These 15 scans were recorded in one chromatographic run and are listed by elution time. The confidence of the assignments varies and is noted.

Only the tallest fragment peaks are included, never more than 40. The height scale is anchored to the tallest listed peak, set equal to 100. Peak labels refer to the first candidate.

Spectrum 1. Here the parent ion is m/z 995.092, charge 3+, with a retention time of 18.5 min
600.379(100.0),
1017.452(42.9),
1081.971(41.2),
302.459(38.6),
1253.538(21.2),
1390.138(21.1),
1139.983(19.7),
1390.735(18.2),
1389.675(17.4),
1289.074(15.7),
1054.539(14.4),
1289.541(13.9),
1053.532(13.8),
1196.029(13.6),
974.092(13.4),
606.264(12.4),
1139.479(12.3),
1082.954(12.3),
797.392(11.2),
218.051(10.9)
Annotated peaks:
- y18(2+), 1017.452
- y19(2+), 1081.971
- y20(2+), 1139.479
- y21(2+), 1196.029
- y22(2+), 1253.538
- y23(2+), 1289.074
- y20(2+) iso1, 1139.983
Sequence: SGNM[+15.9949]ADLDEPAEGDKSNSQTSQDREER selected as M+1 [80%]; or SGN[+0.9840]M[+15.9949]ADLDEPAEGDKSNSQTSQDREER [10%]
The extra dalton could be deamidation or an isotope peak.

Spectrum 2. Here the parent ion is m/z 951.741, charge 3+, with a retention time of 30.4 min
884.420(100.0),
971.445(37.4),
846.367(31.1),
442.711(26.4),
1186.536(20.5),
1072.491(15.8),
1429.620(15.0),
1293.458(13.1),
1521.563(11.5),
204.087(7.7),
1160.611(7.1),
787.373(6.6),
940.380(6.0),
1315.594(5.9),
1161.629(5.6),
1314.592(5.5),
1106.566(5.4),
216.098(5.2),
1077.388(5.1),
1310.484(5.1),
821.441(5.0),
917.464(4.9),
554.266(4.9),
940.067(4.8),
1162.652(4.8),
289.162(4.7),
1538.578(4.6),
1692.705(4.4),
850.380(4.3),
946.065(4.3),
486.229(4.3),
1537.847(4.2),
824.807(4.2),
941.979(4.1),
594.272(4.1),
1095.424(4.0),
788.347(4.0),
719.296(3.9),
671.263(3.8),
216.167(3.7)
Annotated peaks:
- y7, 787.373
- y8, 884.420
- y8(2+), 442.711
- y9, 971.445
- y9(2+), 486.229
- y10, 1072.491
- y11, 1186.536
- y13, 1314.592
- y14, 1429.620
- b2, 216.098
- b11, 1310.484
- b13, 1538.578
- b9-NH3, 1077.388
- b11-NH3, 1293.458
- b13-NH3, 1521.563
- y13 iso1, 1315.594
Sequence: QSHGYNYEDSEIDGANTSPGSETTHR selected as M+1 [90%]

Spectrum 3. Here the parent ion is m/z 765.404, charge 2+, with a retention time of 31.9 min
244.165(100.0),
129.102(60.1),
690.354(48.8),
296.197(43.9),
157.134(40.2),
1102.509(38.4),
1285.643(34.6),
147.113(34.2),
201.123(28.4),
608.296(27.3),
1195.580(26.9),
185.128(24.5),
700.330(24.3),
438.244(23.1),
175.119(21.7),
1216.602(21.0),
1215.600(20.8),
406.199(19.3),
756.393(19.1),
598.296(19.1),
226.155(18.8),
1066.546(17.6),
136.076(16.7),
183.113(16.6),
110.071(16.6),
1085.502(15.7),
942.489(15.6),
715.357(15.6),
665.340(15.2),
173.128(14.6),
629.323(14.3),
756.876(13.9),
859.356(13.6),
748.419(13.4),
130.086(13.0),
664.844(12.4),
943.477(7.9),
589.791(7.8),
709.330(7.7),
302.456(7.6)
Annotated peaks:
- y1, 147.113
- y2, 244.165
- y4, 438.244
- y6, 700.330
- y8, 942.489
- y9, 1102.509
- y10, 1215.600
- y10(2+), 608.296
- y11(2+), 664.844
- y12(2+), 715.357
- b2, 201.123
- b11, 1285.643
- y1-H2O, 129.102
- y1-NH3, 130.086
- y2-H2O, 226.155
- y9-NH3, 1085.502
- b2-H2O, 183.113
- b3-H2O, 296.197
- a2, 173.128
- parent-NH3(2+), 756.393
- imm H, 110.071
- y10 iso1, 1216.602
Sequence: VTILC[+57.0215]NKFDGHPK selected as M+1 [99%]

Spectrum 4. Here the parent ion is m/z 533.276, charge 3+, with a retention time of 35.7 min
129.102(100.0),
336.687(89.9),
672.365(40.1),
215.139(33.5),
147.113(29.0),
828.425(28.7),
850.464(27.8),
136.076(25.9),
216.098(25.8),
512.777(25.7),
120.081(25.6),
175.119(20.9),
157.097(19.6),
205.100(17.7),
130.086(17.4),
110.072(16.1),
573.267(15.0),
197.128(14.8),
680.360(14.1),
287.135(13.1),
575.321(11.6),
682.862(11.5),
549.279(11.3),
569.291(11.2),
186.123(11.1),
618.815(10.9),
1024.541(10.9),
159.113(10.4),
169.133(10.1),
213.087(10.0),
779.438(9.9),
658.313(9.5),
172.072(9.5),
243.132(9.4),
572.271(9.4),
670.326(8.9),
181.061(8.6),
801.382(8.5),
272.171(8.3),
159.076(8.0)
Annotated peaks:
- y1, 147.113
- y4, 572.271
- y7, 828.425
- y9, 1024.541
- y9(2+), 512.777
- y11(2+), 618.815
- y12(2+), 682.862
- b5, 573.267
- b5(2+), 287.135
- b6, 670.326
- y1-H2O, 129.102
- y1-NH3, 130.086
- a2, 205.100
- imm F, 120.081
- imm Y, 136.076
Sequence: TMKPDPVGAKDYFK selected as M+1 [99%]

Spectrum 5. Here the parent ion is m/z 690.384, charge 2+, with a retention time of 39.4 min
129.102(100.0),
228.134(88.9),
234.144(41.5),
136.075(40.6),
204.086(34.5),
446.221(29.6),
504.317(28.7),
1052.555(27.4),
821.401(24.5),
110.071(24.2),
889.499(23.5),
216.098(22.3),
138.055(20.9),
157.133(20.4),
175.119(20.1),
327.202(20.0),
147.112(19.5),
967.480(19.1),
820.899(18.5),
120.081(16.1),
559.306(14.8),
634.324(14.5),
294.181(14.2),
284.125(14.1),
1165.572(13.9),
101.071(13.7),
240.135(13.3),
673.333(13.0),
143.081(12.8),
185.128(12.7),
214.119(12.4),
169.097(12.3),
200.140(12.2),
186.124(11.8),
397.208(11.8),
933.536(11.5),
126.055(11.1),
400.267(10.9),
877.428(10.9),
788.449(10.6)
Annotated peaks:
- y1, 147.112
- y2, 234.144
- y4, 446.221
- y5, 559.306
- y7, 788.449
- y8, 889.499
- y9, 1052.555
- b2, 228.134
- b3, 327.202
- b8, 933.536
- y1-H2O, 129.102
- a2, 200.140
- imm Y, 136.075
Sequence: LNVYTTKLPDSK selected as M+1 [99%]

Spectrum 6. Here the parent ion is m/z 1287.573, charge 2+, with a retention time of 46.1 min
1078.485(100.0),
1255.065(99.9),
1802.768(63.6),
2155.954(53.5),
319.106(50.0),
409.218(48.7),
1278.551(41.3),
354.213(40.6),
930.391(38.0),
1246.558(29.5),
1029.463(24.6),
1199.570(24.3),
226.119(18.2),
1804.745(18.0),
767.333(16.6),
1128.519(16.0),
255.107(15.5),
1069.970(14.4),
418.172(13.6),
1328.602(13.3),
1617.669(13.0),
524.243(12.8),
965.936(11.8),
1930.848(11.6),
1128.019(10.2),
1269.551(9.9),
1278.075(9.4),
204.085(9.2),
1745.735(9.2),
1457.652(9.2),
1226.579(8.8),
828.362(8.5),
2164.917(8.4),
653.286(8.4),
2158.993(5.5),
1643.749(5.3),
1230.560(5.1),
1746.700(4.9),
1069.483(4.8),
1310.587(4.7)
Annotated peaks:
- y3, 409.218
- y4, 524.243
- y5, 653.286
- y6, 767.333
- y7, 930.391
- y8, 1029.463
- y10, 1199.570
- y11, 1328.602
- y12, 1457.652
- y13, 1617.669
- y14, 1745.735
- y15, 1802.768
- y16, 1930.848
- y16(2+), 965.936
- y18, 2155.954
- y18(2+), 1078.485
- y19(2+), 1128.019
- b3, 319.106
- b4, 418.172
- b15, 1643.749
- b19, 2164.917
- y11-H2O, 1310.587
- y18-H2O(2+), 1069.483
- y18-NH3(2+), 1069.970
- b3-CH4SO, 255.107
- parent-CH4SO(2+), 1255.065
- parent-H2O(2+), 1278.075
- parent-NH3(2+), 1278.551
- internal PQ, 226.119
- internal PQK, 354.213
- y19(2+) iso1, 1128.519
Sequence: NGM[+15.9949]VPQKGQC[+57.0215]EEGLVYNEDSFR selected as M+1 [99%]

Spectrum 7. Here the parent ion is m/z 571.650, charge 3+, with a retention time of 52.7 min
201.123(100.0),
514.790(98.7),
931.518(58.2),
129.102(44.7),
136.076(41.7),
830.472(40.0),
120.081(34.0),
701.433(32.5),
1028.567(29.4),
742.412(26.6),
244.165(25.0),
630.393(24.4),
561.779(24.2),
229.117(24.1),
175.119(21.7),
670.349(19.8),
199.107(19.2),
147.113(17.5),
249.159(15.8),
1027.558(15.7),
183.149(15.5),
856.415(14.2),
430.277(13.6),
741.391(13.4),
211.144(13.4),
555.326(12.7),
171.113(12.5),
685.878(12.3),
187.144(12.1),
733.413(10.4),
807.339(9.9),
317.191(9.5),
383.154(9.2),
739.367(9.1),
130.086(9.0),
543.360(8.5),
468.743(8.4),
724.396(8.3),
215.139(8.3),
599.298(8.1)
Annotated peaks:
- y1, 147.113
- y2, 244.165
- y6, 724.396
- y9, 1027.558
- y12(2+), 685.878
- b2, 229.117
- b7, 742.412
- y1-H2O, 129.102
- y1-NH3, 130.086
- y13-H2O(2+), 733.413
- a2, 201.123
- imm F, 120.081
- y9 iso1, 1028.567
Sequence: DILTNKGFVEIHTPK selected as M+1 [99%]

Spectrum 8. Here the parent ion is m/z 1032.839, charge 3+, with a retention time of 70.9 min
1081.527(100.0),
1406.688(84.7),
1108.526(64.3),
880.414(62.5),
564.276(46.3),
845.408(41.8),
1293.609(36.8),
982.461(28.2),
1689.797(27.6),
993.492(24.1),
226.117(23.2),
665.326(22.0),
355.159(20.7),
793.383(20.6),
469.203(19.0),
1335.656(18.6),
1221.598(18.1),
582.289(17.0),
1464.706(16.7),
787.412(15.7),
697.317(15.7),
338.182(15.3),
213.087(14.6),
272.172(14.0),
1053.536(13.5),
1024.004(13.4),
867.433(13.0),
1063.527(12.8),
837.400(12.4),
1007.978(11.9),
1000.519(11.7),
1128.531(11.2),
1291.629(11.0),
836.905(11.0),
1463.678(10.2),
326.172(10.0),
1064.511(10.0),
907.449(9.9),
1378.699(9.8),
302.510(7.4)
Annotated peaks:
- y2, 338.182
- y4, 564.276
- y5, 665.326
- y6, 793.383
- y7, 880.414
- y8, 993.492
- y9, 1108.526
- y10, 1221.598
- y11, 1335.656
- y12, 1464.706
- y14, 1689.797
- y14(2+), 845.408
- y17(2+), 1007.978
- b8, 867.433
- b9, 982.461
- b10, 1081.527
- b12, 1293.609
- b13, 1406.688
- b10-H2O, 1063.527
- b10-NH3, 1064.511
- a10, 1053.536
- a13, 1378.699
- internal PD, 213.087
- internal PQ, 226.117
- internal PDI, 326.172
- internal PQE, 355.159
- internal PQEN, 469.203
- internal PQENI, 582.289
- internal PQENID, 697.317
Sequence: SSQINSHLDVPDIPQENIDISQTPEYR selected as M+1 [99%]

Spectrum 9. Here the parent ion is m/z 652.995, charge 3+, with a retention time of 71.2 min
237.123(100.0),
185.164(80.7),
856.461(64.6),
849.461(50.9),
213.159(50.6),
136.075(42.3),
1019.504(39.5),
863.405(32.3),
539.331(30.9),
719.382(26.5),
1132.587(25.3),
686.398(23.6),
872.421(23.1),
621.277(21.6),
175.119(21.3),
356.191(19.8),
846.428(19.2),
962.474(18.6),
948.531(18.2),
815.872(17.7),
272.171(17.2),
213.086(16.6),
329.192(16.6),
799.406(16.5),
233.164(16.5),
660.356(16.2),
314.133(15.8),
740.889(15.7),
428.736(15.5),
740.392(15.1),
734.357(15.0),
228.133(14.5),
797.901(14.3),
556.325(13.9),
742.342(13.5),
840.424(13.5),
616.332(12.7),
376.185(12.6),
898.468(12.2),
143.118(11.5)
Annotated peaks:
- y1, 175.119
- y2, 272.171
- y5, 556.325
- y6, 719.382
- y8, 1019.504
- y9, 1132.587
- y10(2+), 616.332
- y12(2+), 740.392
- y13(2+), 797.901
- y14(2+), 846.428
- a2, 237.123
- internal PDT, 314.133
- imm Y, 136.075
- y12(2+) iso1, 740.889
Sequence: TYPDTFVLYHYNGLPR selected as M+1 [99%]

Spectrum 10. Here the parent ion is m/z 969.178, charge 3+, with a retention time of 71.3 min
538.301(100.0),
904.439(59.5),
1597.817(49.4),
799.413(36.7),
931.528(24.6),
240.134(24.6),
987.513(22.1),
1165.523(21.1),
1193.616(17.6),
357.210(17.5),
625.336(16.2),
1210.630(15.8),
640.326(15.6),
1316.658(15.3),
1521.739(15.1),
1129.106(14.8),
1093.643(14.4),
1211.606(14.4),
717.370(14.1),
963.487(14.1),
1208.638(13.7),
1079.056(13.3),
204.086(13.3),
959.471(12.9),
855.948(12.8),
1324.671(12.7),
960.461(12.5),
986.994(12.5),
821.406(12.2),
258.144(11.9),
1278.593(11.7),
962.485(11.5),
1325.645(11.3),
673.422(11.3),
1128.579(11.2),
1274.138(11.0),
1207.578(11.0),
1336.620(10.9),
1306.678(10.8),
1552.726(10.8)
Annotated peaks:
- y6, 673.422
- y10, 1093.643
- y11, 1208.638
- y14, 1597.817
- y14(2+), 799.413
- y15(2+), 855.948
- y17(2+), 986.994
- y19(2+), 1079.056
- y20(2+), 1128.579
- y22(2+), 1274.138
- b2, 258.144
- b3, 357.210
- b8, 931.528
- b10, 1193.616
- b11, 1306.678
- b2-H2O, 240.134
- parent-H2O(3+), 962.485
Sequence: EKVQYVAIFDLPEYDSPHVVEGLKK selected as M+2 [90%]

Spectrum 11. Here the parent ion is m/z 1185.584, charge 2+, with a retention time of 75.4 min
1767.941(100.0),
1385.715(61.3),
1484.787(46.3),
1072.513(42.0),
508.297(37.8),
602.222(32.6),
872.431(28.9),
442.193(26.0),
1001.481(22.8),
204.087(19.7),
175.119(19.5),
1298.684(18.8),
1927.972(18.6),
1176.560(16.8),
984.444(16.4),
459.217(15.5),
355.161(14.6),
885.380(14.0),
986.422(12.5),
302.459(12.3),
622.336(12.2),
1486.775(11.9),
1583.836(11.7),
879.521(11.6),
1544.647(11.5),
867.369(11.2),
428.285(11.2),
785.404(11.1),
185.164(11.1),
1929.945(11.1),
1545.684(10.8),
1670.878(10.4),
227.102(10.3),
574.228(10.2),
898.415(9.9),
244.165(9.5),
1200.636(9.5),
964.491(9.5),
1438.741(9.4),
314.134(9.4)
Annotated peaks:
- y1, 175.119
- y4, 508.297
- y5, 622.336
- y6, 785.404
- y7, 872.431
- y8, 1001.481
- y9, 1072.513
- y11, 1298.684
- y12, 1385.715
- y13, 1484.787
- y14, 1583.836
- y15, 1670.878
- y16, 1767.941
- y17, 1927.972
- y17(2+), 964.491
- b3, 314.134
- b4, 442.193
- b5, 602.222
- b8, 885.380
- b9, 984.444
- b8-H2O, 867.369
- a5, 574.228
- parent-NH3(2+), 1176.560
- internal PE, 227.102
- internal PEQ, 355.161
Sequence: SPEQC[+57.0215]PSVVSLLAESYNPHVR selected as M+1 [99%]

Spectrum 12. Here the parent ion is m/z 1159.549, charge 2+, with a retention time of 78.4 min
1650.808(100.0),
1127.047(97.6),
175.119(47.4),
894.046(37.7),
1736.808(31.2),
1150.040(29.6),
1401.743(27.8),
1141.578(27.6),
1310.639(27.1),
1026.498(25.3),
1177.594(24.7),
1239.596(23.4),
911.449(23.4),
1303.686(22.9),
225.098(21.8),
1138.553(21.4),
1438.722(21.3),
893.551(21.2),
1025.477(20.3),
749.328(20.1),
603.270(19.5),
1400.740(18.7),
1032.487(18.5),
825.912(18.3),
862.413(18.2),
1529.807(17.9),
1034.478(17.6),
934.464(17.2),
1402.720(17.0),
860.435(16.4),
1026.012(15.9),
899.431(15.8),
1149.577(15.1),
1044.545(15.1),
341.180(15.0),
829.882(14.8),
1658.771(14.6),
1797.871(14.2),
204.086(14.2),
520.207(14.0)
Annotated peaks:
- y1, 175.119
- y6, 749.328
- y7, 862.413
- y8, 1025.477
- y9, 1138.553
- y10, 1239.596
- y11, 1310.639
- y12, 1438.722
- y14, 1650.808
- y14(2+), 825.912
- y15, 1797.871
- y15(2+), 899.431
- b5, 520.207
- parent-CH4SO(2+), 1127.047
- parent-H2O(2+), 1150.040
- internal PDK, 341.180
Sequence: SDGM[+15.9949]LFPDKATLYIC[+57.0215]GIEDR selected as M+1 [99%]

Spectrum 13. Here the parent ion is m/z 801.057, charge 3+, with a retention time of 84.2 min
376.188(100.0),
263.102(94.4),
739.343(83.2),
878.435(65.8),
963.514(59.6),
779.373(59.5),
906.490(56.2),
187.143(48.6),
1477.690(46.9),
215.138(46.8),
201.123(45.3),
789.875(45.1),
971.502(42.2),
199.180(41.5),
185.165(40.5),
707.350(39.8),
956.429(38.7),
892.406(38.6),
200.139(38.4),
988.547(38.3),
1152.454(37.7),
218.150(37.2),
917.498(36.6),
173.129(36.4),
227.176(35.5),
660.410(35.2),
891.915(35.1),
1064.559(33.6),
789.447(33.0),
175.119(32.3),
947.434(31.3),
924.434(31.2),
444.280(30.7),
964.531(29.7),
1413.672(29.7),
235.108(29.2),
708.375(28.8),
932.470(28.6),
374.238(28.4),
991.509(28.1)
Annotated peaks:
- y2, 218.150
- y4, 374.238
- y9, 971.502
- y13, 1477.690
- y13(2+), 739.343
- y14(2+), 789.875
- y16(2+), 891.915
- y17(2+), 956.429
- b2, 263.102
- b3, 376.188
- y2-H2O, 200.139
- y2-NH3, 201.123
- y13-CH4SO(2+), 707.350
- y17-CH4SO(2+), 924.434
- y17-H2O(2+), 947.434
- a2, 235.108
Sequence: FDIIEGFTPDYMHM[+15.9949]ALEGVAK selected as M+1 [85%]

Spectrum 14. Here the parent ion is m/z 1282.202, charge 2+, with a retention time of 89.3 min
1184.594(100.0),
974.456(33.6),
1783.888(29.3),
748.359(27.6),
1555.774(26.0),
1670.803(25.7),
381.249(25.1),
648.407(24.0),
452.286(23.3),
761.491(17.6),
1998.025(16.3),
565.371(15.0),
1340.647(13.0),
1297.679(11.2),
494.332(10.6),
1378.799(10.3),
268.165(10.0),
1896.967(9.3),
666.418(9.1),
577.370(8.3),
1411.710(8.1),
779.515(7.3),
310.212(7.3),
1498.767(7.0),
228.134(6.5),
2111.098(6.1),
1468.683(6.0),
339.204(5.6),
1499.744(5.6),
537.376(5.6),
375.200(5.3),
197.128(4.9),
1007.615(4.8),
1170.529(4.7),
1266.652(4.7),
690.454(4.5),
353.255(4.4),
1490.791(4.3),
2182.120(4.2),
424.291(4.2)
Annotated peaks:
- y3, 375.200
- y6, 748.359
- y8, 974.456
- y10, 1184.594
- y11, 1297.679
- y12, 1411.710
- y14, 1555.774
- y15, 1670.803
- y16, 1783.888
- y17, 1896.967
- y18, 1998.025
- y19, 2111.098
- y20, 2182.120
- b3, 268.165
- b4, 381.249
- b5, 452.286
- b6, 565.371
- b7, 666.418
- b10, 1007.615
- b14, 1378.799
- b7-H2O, 648.407
- b8-H2O, 761.491
- a4, 353.255
- a5, 424.291
- a6, 537.376
- internal PV, 197.128
- internal NI, 228.134
- internal PVI, 310.212
- internal PVIAI, 494.332
Sequence: APVIAITILDGSNIPLPEPFEAER selected as M+1 [99%]

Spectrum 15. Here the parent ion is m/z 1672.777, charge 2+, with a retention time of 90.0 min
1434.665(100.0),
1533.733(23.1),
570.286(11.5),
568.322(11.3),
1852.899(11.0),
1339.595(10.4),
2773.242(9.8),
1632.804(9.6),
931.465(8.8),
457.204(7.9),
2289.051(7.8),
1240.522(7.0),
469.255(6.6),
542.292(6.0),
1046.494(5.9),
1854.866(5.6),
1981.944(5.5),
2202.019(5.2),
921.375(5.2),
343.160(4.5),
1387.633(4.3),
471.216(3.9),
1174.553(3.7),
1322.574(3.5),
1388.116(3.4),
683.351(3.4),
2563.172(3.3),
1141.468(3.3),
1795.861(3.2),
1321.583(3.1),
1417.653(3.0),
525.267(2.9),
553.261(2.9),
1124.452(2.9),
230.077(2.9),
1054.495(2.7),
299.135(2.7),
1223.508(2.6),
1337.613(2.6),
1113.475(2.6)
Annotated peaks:
- y3, 469.255
- y4, 568.322
- y5, 683.351
- y7, 931.465
- y8, 1046.494
- y9, 1174.553
- y10, 1337.613
- y11, 1434.665
- y12, 1533.733
- y13, 1632.804
- y14, 1795.861
- y15, 1852.899
- y16, 1981.944
- y18, 2202.019
- y19, 2289.051
- y23, 2773.242
- b3, 343.160
- b4, 457.204
- b5, 570.286
- b9, 1054.495
- y11-NH3, 1417.653
- b5-NH3, 553.261
- a5, 542.292
- internal DN, 230.077
- internal PNS, 299.135
- internal QDNI, 471.216
Sequence: VQDNIPNSWSGYEGYVVPYQDTFDVFFR selected as M+2 [99%]

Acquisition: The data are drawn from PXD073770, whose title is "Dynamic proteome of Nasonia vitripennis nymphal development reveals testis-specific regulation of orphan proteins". Sample from Nasonia vitripennis. Proteomic profiling of heads, legs and testes of Nasonia vitripennis males across four successive pupal stages (white, red-eyed white, bicolor, black nymph), with a focus on testis differentiation. Each tissue and stage was sampled as three independent pools of 64 wasps. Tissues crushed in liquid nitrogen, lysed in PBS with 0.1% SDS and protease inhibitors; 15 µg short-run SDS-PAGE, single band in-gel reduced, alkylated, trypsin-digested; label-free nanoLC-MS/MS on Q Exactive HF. Digestion: trypsin. Instrument for these spectra: Q Exactive HF.